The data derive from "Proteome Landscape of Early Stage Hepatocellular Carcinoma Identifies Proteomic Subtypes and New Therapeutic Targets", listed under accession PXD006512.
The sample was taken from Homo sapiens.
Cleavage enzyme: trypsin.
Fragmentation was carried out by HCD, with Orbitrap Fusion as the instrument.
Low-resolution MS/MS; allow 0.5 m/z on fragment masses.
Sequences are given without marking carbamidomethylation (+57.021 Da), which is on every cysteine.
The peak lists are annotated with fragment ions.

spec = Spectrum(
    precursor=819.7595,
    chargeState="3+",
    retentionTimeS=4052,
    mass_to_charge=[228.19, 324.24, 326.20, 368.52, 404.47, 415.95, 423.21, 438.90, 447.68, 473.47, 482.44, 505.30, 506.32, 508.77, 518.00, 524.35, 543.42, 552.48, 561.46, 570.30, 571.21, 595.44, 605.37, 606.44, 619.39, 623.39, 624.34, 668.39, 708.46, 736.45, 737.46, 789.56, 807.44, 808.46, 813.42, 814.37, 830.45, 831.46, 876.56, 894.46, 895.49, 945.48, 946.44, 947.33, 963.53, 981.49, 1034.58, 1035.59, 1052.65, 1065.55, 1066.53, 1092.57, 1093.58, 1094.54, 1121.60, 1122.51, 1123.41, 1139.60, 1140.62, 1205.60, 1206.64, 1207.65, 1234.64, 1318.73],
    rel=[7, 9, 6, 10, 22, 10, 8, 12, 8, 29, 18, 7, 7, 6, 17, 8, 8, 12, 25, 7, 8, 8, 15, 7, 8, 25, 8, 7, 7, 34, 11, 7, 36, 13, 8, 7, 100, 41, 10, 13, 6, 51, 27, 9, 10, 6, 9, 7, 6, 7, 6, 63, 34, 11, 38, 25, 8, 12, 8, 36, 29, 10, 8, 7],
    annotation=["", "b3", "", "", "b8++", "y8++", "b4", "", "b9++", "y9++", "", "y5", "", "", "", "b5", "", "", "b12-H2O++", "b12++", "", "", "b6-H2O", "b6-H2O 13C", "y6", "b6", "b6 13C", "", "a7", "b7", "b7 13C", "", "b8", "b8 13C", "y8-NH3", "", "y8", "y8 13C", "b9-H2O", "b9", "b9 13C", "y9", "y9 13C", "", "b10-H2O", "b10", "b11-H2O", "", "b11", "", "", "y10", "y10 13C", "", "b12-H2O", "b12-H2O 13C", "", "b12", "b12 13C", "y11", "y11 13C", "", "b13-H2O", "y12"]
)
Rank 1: GHEVTVLASSASILFDPNNSSALK, 99%
Theoretical neutral mass: 2456.2547 Da; Precursor mass error: +0.8 ppm; Intensity explained: 81%; Cleavages seen: 16 of 23; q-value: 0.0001; From protein: UDP-glucuronosyltransferase 2B7 (UGT2B7, P16662); Protein's organism: Homo sapiens; Measured neutral mass: 2456.257 Da